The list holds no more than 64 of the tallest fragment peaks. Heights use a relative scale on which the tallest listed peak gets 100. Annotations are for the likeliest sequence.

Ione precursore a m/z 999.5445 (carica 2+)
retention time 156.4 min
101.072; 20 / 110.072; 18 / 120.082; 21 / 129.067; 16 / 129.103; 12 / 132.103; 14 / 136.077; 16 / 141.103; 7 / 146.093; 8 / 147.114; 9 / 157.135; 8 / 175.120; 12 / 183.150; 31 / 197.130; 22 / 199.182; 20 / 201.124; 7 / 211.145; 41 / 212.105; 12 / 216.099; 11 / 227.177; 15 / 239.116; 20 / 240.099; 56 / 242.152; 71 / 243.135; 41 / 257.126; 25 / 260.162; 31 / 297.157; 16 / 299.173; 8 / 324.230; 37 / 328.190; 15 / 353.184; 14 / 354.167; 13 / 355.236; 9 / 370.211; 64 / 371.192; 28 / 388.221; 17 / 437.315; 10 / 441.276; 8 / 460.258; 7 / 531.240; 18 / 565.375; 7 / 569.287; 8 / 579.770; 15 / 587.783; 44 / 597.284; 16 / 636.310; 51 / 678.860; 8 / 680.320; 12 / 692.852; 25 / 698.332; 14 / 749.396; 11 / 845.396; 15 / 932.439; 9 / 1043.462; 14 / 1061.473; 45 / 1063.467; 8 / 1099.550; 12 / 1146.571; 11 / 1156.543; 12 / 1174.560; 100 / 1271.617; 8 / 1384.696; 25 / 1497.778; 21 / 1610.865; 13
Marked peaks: 101.072 is Imm-Q, 110.072 is Imm-H, 120.082 is Imm-F, 132.103 is y1, 136.077 is Imm-Y, 141.103 is a2, 183.150 is internal LP-CO, 199.182 is internal IL-CO, 211.145 is internal LP, 227.177 is internal IL, 239.116 is internal HT, 242.152 is y2-H2O, 243.135 is y2-NH3, 257.126 is internal QQ, 260.162 is y2, 297.157 is b3, 324.230 is internal LPI, 355.236 is internal LIQ, 370.211 is y3-H2O, 371.192 is y3-NH3, 388.221 is y3, 437.315 is internal LPIL, 531.240 is b9++, 565.375 is internal PILIQ, 569.287 is a5, 587.783 is b10++, 597.284 is b5, 636.310 is b11++, 680.320 is b6-H2O, 692.852 is b12++, 698.332 is b6, 749.396 is b13++, 845.396 is b7, 932.439 is b8, 1043.462 is b9-H2O, 1061.473 is b9, 1146.571 is a10, 1156.543 is b10-H2O, 1174.560 is b10, 1271.617 is b11, 1384.696 is b12, 1497.778 is b13, 1610.865 is b14
Peptide call: PAQYHTFSELPILIQQI
Probability correct: 99%
Elemental formula: C94H144N22O26
Monoisotopic mass: 1997.0622 Da
Error: +6.1 ppm
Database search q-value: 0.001
Precursor neutral mass: 1997.074 Da

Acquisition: Organism: Candida albicans. The study examines how loss of the main mitochondrial RNA-degrading complex (mtEXO) changes the mitochondrial proteome of Candida albicans. Proteins from mitochondria isolated from mutant and control strains were compared by LC-MS/MS. Sample details: material: isolated mitochondria; extract: FASP trypsin digest. Peptides were produced with trypsin as the protease. Setup: LTQ Orbitrap Elite, HCD.